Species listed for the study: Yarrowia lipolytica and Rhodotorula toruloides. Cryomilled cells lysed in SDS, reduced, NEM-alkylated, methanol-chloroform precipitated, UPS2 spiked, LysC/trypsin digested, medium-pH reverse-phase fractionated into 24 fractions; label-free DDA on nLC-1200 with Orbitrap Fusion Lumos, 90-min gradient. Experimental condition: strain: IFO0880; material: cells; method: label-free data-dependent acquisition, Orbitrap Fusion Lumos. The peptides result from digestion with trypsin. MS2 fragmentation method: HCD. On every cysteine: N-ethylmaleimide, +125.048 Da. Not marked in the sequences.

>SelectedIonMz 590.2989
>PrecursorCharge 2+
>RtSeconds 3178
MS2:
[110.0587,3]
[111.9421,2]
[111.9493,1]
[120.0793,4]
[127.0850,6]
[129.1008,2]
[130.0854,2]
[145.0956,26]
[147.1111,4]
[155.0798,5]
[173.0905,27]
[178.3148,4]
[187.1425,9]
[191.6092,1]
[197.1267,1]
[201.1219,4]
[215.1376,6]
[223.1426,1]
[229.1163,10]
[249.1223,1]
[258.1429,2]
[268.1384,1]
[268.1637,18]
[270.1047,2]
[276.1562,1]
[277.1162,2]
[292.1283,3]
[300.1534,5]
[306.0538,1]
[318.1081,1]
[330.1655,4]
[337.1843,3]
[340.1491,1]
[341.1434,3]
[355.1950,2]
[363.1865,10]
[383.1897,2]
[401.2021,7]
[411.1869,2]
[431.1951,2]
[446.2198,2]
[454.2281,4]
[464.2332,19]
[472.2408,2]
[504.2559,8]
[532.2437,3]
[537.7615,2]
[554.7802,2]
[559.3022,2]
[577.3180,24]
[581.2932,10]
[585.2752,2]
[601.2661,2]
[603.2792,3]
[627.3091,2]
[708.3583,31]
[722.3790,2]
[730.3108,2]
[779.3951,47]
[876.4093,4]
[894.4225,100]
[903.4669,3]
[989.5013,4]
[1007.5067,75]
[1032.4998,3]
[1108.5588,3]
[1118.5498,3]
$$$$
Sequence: ATLDAMLTSEK
Certainty: firm
Other candidates: nothing close
Monoisotopic mass: 1178.5853 Da
Precursor mass error: -1.7 ppm
Bond coverage: 10 of 10
Precursor neutral mass: 1178.583 Da
Order not shown by the fragments: none
Matched peaks: 129.1008 is y1-H2O | 130.0854 is y1-NH3 | 145.0956 is a2 | 147.1111 is y1 | 155.0798 is b2-H2O | 173.0905 is b2 | 187.1425 is int. TL-CO | 197.1267 is int. TL-H2O | 201.1219 is int. LD-CO | 215.1376 is int. TL | 229.1163 is int. LD | 258.1429 is y2-H2O | 268.1637 is b3-H2O | 276.1562 is y2 | 300.1534 is int. LDA | 330.1655 is int. TLD | 363.1865 is y3 | 383.1897 is b4-H2O | 401.2021 is b4 | 431.1951 is int. LDAM | 446.2198 is y4-H2O | 454.2281 is b5-H2O | 464.2332 is y4 | 472.2408 is b5 | 504.2559 is y9++ | 554.7802 is y10++ | 559.3022 is y5-H2O | 577.3180 is y5 | 581.2932 is precursor-H2O++ | 603.2792 is b6 | 708.3583 is y6 | 779.3951 is y7 | 876.4093 is y8-H2O | 894.4225 is y8 | 989.5013 is y9-H2O | 1007.5067 is y9 | 1108.5588 is y10